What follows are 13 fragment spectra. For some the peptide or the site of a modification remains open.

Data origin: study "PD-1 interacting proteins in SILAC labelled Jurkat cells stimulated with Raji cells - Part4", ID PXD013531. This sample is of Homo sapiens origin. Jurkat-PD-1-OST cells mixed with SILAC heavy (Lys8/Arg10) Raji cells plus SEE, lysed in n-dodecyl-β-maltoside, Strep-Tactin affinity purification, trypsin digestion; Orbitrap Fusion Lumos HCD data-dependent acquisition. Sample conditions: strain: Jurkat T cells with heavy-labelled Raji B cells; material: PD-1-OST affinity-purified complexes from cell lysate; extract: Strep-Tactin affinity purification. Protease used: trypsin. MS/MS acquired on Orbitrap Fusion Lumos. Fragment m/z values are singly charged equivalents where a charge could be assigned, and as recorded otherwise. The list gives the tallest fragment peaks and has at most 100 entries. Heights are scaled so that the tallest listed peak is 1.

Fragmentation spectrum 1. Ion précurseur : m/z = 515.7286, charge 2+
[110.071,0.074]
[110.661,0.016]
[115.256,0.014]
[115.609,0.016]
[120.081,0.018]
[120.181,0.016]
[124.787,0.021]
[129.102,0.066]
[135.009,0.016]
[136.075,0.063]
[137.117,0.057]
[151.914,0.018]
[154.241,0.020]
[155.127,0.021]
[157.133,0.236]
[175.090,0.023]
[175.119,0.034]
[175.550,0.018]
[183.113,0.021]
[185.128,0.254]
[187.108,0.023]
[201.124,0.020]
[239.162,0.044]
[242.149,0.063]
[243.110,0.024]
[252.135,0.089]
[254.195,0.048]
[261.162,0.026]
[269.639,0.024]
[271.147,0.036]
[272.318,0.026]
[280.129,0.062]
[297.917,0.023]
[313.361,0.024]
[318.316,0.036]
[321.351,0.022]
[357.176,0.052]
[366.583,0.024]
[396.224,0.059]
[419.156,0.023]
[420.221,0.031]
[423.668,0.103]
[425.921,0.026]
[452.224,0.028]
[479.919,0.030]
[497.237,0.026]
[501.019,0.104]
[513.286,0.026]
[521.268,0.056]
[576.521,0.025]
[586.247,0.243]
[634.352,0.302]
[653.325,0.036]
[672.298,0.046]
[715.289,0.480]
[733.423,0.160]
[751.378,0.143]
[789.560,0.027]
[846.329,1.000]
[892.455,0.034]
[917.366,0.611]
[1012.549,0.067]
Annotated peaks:
| m/z | ion |
|---|---|
| 242.15 | y_2 |
| 357.18 | y_3 |
| 586.25 | y_5 |
| 715.29 | y_6 |
| 423.67 | y_7++ |
| 917.37 | y_8 |
| 185.13 | b_2 |
| 846.33 | b_8 |
| 157.13 | a_2 |
Candidates, best first:
1. IAMENDDGR(+10.01): 99%

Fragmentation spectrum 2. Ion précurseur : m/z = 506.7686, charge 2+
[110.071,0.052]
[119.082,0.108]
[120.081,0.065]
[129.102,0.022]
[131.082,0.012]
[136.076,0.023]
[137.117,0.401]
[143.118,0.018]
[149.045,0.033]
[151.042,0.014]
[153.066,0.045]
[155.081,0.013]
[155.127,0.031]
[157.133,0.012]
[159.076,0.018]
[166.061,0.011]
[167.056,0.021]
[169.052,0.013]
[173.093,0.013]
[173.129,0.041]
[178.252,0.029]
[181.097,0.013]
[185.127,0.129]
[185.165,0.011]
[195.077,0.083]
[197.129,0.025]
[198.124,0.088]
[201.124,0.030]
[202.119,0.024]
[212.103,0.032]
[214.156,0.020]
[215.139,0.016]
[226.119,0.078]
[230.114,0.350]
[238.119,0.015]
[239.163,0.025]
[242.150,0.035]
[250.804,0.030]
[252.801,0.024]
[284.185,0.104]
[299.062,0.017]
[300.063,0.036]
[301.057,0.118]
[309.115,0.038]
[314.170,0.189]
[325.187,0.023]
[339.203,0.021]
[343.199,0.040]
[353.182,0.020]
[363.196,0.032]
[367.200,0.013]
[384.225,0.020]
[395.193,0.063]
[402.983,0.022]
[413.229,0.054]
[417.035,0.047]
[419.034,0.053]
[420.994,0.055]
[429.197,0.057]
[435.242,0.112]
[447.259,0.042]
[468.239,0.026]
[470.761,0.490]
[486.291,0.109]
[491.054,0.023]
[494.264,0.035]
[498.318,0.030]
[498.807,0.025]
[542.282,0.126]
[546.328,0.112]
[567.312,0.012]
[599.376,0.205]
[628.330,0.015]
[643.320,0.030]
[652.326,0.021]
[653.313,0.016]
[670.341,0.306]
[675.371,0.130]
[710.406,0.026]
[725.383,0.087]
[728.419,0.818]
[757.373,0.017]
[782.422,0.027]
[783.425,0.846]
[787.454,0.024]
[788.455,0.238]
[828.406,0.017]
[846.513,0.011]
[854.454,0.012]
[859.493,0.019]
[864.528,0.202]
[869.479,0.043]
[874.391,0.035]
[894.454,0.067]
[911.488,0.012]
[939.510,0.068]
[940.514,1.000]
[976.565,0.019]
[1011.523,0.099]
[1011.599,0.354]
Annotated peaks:
| m/z | ion |
|---|---|
| 185.13 | y_1 |
| 314.17 | y_2 |
| 429.20 | y_3 |
| 542.28 | y_4 |
| 670.34 | y_5 |
| 783.43 | y_6 |
| 911.49 | y_7 |
| 230.11 | b_2 |
| 343.20 | b_3 |
| 828.41 | b_7 |
| 652.33 | y_5-H2O |
| 653.31 | y_5-NH3 |
| 894.45 | y_7-NH3 |
| 212.10 | b_2-H2O |
| 325.19 | b_3-H2O |
| 567.31 | b_5-NH3 |
| 202.12 | a_2 |
Candidates, best first:
1. TQLQLDER(+10.01): 99%

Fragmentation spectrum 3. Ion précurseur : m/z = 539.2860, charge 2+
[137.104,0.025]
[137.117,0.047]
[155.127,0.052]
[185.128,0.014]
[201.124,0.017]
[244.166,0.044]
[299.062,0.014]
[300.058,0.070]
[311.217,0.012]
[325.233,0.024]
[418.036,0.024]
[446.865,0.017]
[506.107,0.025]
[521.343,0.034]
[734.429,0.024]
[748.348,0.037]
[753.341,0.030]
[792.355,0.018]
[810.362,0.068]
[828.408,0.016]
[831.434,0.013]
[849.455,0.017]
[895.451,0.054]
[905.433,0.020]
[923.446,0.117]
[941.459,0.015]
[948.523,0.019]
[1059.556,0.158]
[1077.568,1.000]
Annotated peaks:
| m/z | ion |
|---|---|
| 155.13 | y_1 |
| 325.23 | y_3 |
| 734.43 | y_6 |
| 849.46 | y_7 |
| 948.52 | y_8 |
| 753.34 | b_6 |
| 810.36 | b_7 |
| 923.45 | b_8 |
| 137.12 | y_1-H2O |
| 792.36 | b_7-H2O |
| 905.43 | b_8-H2O |
| 201.12 | a_2 |
| 895.45 | a_8 |
| 1077.57 | p |
Candidates, best first:
1. EVDR(+10.01)NEGLK(+8.01): 99%

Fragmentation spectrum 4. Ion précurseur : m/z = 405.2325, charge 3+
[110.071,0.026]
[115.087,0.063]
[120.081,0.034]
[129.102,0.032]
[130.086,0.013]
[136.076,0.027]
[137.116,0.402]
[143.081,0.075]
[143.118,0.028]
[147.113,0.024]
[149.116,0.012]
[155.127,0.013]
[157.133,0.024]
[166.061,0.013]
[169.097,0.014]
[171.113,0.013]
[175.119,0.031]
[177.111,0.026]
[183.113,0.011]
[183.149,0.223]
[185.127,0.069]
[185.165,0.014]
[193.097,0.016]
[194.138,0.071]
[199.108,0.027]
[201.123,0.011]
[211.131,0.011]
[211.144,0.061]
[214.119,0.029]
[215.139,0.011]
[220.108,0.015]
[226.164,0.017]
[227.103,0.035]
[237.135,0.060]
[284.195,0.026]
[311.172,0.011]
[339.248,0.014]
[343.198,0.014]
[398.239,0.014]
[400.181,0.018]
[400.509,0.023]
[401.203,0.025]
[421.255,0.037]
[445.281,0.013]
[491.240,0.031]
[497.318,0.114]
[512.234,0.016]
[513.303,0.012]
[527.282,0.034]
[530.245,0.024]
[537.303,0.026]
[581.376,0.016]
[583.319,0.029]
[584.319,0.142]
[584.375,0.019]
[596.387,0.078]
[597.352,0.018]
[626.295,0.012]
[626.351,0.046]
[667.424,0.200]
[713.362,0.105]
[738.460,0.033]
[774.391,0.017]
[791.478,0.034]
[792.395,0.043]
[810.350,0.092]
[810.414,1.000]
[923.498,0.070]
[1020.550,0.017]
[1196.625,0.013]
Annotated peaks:
| m/z | ion |
|---|---|
| 185.13 | y_1 |
| 284.20 | y_2 |
| 421.26 | y_3 |
| 211.13 | y_3++ |
| 584.32 | y_4 |
| 713.36 | y_5 |
| 810.41 | y_6 |
| 923.50 | y_7 |
| 1020.55 | y_8 |
| 194.14 | b_2 |
| 177.11 | b_2-NH3 |
| 183.15 | int. PL-CO |
| 199.11 | int. PE-CO |
| 211.14 | int. PL |
| 227.10 | int. PE |
| 237.14 | int. HV |
| 626.30 | int. PEYHV |
| 110.07 | immonium H |
| 136.08 | immonium Y |
Candidates, best first:
1. GK(+8.01)PLPEYHVR(+10.01): 99%

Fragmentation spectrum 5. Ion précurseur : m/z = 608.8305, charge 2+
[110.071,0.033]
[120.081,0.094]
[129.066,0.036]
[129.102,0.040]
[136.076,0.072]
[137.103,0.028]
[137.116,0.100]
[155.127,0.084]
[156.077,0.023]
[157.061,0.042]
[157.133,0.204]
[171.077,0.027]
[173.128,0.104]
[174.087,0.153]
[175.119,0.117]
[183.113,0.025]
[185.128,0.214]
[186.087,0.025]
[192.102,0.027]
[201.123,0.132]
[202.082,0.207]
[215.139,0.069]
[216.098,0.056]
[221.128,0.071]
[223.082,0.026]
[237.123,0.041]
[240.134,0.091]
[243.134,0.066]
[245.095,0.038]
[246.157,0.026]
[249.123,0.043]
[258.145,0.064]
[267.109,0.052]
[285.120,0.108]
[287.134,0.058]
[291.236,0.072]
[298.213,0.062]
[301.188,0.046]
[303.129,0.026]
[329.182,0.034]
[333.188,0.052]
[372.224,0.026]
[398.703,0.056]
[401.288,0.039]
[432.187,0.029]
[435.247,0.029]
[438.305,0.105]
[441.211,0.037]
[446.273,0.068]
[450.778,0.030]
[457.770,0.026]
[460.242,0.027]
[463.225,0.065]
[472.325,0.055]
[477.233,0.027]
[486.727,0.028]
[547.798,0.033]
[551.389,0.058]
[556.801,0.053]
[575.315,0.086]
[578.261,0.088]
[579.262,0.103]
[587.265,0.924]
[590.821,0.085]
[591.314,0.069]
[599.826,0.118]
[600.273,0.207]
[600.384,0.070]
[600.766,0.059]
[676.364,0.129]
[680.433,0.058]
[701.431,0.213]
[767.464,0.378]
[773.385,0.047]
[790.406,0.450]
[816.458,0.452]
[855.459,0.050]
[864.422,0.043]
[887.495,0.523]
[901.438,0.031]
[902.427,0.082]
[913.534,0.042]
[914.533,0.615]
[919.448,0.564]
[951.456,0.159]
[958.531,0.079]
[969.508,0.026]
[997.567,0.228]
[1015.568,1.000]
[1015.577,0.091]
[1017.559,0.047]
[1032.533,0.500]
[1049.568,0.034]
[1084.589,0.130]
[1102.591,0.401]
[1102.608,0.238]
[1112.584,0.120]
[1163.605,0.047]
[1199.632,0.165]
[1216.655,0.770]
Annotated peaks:
| m/z | ion |
|---|---|
| 155.13 | y_1 |
| 291.24 | y_2 |
| 438.31 | y_3 |
| 551.39 | y_4 |
| 680.43 | y_5 |
| 767.46 | y_6 |
| 914.53 | y_7 |
| 457.77 | y_7++ |
| 1015.58 | y_8 |
| 1102.61 | y_9 |
| 202.08 | b_2 |
| 303.13 | b_3 |
| 137.12 | y_1-H2O |
| 997.57 | y_8-H2O |
| 285.12 | b_3-H2O |
| 432.19 | b_4-H2O |
| 174.09 | a_2 |
| 599.83 | p-H2O++ |
| 1216.66 | p |
| 477.23 | int. FSEI |
| 120.08 | immonium F |
Candidates, best first:
1. NSTFSEIFK(+8.01)K(+8.01): 99%

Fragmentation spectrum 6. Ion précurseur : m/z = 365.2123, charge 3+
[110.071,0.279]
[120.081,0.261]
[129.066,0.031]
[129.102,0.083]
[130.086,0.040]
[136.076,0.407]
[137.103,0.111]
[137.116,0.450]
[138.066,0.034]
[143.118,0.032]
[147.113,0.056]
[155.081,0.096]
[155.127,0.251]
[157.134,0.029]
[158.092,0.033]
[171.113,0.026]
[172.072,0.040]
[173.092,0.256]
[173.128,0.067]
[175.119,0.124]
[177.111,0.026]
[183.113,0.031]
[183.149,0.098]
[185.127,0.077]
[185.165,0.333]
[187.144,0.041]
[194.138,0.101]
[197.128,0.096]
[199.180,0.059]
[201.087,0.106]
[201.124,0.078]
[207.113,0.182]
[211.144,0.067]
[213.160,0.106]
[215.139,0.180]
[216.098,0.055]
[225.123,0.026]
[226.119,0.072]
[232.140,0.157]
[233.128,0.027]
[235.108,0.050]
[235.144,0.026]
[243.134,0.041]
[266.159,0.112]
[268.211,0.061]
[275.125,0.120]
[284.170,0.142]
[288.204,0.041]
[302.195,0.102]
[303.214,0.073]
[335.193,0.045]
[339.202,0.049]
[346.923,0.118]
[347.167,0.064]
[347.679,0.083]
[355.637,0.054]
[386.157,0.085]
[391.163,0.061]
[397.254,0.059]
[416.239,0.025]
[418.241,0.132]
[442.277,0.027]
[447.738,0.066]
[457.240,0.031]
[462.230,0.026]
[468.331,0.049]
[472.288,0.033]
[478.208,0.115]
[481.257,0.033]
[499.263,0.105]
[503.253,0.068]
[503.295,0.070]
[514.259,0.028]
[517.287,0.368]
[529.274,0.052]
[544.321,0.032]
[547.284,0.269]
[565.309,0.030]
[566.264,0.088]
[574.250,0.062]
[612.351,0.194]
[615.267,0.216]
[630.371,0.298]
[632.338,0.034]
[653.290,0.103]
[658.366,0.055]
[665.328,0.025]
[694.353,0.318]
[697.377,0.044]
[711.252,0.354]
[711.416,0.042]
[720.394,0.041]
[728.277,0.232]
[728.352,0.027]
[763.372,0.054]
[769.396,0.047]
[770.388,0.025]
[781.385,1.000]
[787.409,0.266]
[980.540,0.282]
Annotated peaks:
| m/z | ion |
|---|---|
| 155.13 | y_1 |
| 284.17 | y_2 |
| 397.25 | y_3 |
| 544.32 | y_4 |
| 658.37 | y_5 |
| 787.41 | y_6 |
| 980.54 | y_8 |
| 171.11 | b_2 |
| 697.38 | b_6 |
| 137.12 | y_1-H2O |
| 266.16 | y_2-H2O |
| 769.40 | y_6-H2O |
| 770.39 | y_6-NH3 |
| 143.12 | a_2 |
| 120.08 | immonium F |
Candidates, best first:
1. IGK(+8.01)ENFIEK(+8.01): 90%

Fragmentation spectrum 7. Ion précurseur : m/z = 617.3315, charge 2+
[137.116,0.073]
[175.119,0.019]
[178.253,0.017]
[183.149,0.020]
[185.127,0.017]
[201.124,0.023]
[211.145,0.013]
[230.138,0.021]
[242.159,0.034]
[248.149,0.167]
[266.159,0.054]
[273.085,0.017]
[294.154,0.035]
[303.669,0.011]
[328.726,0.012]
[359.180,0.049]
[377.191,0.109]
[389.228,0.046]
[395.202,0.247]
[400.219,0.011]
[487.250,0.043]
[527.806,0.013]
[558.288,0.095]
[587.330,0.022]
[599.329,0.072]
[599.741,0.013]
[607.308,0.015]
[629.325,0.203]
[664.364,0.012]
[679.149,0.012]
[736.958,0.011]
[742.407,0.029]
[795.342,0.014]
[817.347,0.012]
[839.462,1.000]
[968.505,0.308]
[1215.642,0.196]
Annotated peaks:
| m/z | ion |
|---|---|
| 185.13 | y_1 |
| 400.22 | y_3 |
| 487.25 | y_4 |
| 558.29 | y_5 |
| 629.33 | y_6 |
| 742.41 | y_7 |
| 839.46 | y_8 |
| 968.51 | y_9 |
| 266.16 | b_2 |
| 395.20 | b_3 |
| 248.15 | b_2-H2O |
| 377.19 | b_3-H2O |
| 587.33 | b_5-H2O |
| 183.15 | int. PI-CO |
| 211.15 | int. PI |
Candidates, best first:
1. EK(+8.01)EPIAASTNR(+10.01): 99%

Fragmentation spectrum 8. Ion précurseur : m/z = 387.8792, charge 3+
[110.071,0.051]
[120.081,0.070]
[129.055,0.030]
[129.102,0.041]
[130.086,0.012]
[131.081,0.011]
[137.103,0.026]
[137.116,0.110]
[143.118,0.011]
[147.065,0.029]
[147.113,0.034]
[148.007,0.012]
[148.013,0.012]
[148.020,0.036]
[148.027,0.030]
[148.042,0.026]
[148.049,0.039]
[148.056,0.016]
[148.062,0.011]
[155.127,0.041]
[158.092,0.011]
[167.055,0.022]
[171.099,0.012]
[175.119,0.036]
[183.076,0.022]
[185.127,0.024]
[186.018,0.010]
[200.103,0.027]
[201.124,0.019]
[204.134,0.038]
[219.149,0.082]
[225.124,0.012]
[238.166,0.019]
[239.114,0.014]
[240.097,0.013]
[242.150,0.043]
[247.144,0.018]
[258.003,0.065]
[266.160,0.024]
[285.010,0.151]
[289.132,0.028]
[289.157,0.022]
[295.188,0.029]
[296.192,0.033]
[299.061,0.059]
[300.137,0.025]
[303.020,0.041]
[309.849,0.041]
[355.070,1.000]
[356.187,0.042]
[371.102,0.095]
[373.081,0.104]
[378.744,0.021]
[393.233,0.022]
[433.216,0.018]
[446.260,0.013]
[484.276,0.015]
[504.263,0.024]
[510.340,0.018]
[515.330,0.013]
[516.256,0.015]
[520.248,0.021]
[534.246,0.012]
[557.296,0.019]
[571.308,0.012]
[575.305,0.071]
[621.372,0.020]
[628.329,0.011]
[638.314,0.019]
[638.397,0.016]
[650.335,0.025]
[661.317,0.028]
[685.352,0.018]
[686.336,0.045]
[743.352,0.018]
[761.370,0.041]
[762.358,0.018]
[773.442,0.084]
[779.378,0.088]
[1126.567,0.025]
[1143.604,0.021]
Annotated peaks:
| m/z | ion |
|---|---|
| 155.13 | y_1 |
| 393.23 | y_3 |
| 650.34 | y_5 |
| 779.38 | y_6 |
| 137.12 | y_1-H2O |
| 238.17 | y_2-H2O |
| 761.37 | y_6-H2O |
| 762.36 | y_6-NH3 |
| 110.07 | immonium H |
| 120.08 | immonium F |
Candidates, best first:
1. K(+8.01)FVEEQHTK(+8.01): 40%

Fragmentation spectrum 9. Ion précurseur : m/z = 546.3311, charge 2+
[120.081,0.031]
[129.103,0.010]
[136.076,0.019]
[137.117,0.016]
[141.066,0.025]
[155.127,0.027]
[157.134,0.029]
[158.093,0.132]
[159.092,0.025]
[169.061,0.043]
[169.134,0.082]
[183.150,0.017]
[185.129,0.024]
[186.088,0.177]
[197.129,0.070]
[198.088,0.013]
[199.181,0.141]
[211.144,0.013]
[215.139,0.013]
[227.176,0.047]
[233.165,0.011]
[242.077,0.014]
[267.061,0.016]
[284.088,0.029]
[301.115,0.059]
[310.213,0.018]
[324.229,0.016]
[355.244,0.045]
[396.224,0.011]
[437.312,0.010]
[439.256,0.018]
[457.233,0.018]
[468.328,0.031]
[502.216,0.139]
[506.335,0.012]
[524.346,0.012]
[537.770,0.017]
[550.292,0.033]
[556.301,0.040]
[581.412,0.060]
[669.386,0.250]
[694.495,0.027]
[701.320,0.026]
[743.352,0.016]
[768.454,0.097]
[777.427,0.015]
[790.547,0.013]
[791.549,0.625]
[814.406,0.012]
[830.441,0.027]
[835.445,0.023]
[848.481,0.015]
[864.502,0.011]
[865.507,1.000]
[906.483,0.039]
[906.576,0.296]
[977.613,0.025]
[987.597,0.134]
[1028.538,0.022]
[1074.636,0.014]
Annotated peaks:
| m/z | ion |
|---|---|
| 155.13 | y_1 |
| 355.24 | y_3 |
| 468.33 | y_4 |
| 581.41 | y_5 |
| 694.50 | y_6 |
| 791.55 | y_7 |
| 906.58 | y_8 |
| 977.61 | y_9 |
| 186.09 | b_2 |
| 301.12 | b_3 |
| 137.12 | y_1-H2O |
| 169.06 | b_2-NH3 |
| 284.09 | b_3-NH3 |
| 158.09 | a_2 |
| 324.23 | int. PIL |
| 437.31 | int. PILI |
| 439.26 | int. DPIL |
| 524.35 | int. PILIS |
Candidates, best first:
1. NADPILISLK(+8.01): 99%

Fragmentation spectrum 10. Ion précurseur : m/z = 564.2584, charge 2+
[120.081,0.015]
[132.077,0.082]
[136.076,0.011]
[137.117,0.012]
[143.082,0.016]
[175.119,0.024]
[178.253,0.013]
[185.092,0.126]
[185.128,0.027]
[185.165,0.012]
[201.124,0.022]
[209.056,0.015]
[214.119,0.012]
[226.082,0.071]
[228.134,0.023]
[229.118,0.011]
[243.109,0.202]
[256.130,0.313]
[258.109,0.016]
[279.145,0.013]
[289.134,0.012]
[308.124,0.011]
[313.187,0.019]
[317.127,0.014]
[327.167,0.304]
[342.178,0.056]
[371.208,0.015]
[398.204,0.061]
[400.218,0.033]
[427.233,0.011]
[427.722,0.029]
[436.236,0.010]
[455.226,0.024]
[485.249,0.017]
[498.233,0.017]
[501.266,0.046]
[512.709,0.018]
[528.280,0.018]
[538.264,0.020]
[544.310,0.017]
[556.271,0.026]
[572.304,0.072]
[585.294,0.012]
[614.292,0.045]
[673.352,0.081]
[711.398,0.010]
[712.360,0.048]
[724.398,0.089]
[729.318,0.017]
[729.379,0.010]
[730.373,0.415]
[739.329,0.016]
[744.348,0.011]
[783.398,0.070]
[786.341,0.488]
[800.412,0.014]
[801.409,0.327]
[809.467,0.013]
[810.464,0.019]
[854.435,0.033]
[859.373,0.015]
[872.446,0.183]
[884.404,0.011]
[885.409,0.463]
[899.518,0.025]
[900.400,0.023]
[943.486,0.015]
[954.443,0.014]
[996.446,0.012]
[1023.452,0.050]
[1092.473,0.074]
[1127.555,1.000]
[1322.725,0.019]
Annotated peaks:
| m/z | ion |
|---|---|
| 185.13 | y_1 |
| 371.21 | y_2 |
| 485.25 | y_3 |
| 614.29 | y_4 |
| 729.32 | y_5 |
| 786.34 | y_6 |
| 885.41 | y_7 |
| 243.11 | b_2 |
| 342.18 | b_3 |
| 996.45 | y_8-NH3 |
| 498.23 | y_8-H2O++ |
| 226.08 | b_2-NH3 |
Candidates, best first:
1. NQVGDENWR(+10.01): 99%

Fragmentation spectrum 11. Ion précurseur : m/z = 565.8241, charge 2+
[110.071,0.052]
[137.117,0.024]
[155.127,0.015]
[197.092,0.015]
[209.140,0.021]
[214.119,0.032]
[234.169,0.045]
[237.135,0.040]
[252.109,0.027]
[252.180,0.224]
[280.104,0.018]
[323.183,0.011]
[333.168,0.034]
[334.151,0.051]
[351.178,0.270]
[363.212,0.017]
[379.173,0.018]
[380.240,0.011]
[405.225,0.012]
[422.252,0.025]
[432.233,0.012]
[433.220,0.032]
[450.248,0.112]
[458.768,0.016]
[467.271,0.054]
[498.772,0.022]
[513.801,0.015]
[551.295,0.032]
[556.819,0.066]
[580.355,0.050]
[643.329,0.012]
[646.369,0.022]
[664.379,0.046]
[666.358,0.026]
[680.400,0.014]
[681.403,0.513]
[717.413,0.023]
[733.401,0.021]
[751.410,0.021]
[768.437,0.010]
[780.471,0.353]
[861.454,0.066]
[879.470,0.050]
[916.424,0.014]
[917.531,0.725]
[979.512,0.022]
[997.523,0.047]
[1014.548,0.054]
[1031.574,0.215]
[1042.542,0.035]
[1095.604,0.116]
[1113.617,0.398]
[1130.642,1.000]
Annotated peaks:
| m/z | ion |
|---|---|
| 155.13 | y_1 |
| 252.18 | y_2 |
| 380.24 | y_3 |
| 467.27 | y_4 |
| 580.36 | y_5 |
| 681.40 | y_6 |
| 780.47 | y_7 |
| 917.53 | y_8 |
| 1031.57 | y_9 |
| 214.12 | b_2 |
| 351.18 | b_3 |
| 450.25 | b_4 |
| 551.30 | b_5 |
| 664.38 | b_6 |
| 751.41 | b_7 |
| 879.47 | b_8 |
| 137.12 | y_1-H2O |
| 234.17 | y_2-H2O |
| 363.21 | y_3-NH3 |
| 1014.55 | y_9-NH3 |
| 197.09 | b_2-NH3 |
| 333.17 | b_3-H2O |
| 334.15 | b_3-NH3 |
| 432.23 | b_4-H2O |
| 433.22 | b_4-NH3 |
| 646.37 | b_6-H2O |
| 733.40 | b_7-H2O |
| 861.45 | b_8-H2O |
| 323.18 | a_3 |
| 422.25 | a_4 |
| 556.82 | p-H2O++ |
| 1130.64 | p |
| 209.14 | int. HV-CO |
| 237.14 | int. HV |
| 252.11 | int. NH |
| 110.07 | immonium H |
Candidates, best first:
1. VNHVTLSQPK(+8.01): 99%

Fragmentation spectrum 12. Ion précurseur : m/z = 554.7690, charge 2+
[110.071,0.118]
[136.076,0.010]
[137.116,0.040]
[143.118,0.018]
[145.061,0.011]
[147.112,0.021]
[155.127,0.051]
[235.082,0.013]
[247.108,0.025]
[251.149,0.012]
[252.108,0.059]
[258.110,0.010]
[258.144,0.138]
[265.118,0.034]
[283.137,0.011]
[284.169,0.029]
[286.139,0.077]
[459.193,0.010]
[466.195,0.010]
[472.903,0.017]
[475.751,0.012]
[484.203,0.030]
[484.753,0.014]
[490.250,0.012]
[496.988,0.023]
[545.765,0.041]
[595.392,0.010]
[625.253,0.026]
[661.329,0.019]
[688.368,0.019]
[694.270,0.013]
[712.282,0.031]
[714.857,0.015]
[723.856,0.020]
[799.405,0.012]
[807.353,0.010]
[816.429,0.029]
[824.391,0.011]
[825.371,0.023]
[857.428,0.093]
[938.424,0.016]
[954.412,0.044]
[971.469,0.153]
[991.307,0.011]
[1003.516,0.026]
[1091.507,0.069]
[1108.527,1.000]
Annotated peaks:
| m/z | ion |
|---|---|
| 155.13 | y_1 |
| 284.17 | y_2 |
| 857.43 | y_7 |
| 971.47 | y_8 |
| 252.11 | b_2 |
| 625.25 | b_5 |
| 712.28 | b_6 |
| 825.37 | b_7 |
| 954.41 | b_8 |
| 137.12 | y_1-H2O |
| 235.08 | b_2-NH3 |
| 694.27 | b_6-H2O |
| 807.35 | b_7-H2O |
| 545.77 | p-H2O++ |
| 1108.53 | p |
| 110.07 | immonium H |
Candidates, best first:
1. HNNMQSLEK(+8.01): 99%

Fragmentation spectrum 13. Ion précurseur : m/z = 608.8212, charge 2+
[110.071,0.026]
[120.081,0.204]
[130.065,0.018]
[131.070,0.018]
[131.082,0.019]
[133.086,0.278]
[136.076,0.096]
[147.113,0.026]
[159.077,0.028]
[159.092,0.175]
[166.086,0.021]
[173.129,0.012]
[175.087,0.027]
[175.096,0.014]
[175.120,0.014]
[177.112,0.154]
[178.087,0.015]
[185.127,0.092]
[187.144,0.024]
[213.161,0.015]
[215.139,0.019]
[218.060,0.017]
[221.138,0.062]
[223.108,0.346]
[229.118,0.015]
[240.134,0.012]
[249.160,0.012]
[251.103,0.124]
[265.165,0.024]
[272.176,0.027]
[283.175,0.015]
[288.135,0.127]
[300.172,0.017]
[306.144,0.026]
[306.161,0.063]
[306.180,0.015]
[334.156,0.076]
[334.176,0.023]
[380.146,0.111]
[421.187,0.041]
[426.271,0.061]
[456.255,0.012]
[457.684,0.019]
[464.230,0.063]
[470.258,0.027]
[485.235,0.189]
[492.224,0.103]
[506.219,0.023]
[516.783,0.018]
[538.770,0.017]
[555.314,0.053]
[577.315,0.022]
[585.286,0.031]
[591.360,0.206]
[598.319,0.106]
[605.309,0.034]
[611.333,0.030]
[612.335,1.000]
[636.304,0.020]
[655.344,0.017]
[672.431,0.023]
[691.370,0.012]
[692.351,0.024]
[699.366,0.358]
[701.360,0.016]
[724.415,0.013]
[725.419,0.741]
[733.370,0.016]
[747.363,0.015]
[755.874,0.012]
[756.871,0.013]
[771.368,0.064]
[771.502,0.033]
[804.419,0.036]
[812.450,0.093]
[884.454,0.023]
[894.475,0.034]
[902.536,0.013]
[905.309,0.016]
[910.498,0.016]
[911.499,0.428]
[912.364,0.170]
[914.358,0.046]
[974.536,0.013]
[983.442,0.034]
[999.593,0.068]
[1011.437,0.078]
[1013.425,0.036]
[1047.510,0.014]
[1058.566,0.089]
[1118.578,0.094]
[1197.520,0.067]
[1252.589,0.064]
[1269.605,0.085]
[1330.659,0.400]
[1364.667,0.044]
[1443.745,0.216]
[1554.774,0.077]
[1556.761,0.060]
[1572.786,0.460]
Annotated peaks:
| m/z | ion |
|---|---|
| 185.13 | y_1 |
| 426.27 | y_3 |
| 555.31 | y_4 |
| 612.34 | y_5 |
| 725.42 | y_6 |
| 911.50 | y_7 |
| 456.26 | y_7++ |
| 1058.57 | y_8 |
| 159.08 | b_2 |
| 306.14 | b_3 |
| 492.22 | b_4 |
| 605.31 | b_5 |
| 894.48 | y_7-NH3 |
| 288.14 | b_3-H2O |
| 131.08 | a_2 |
| 464.23 | a_4 |
| 577.32 | a_5 |
| 421.19 | int. SFW |
| 120.08 | immonium F |
| 159.09 | immonium W |
Candidates, best first:
1. ASFWLGELQR(+10.01): 99%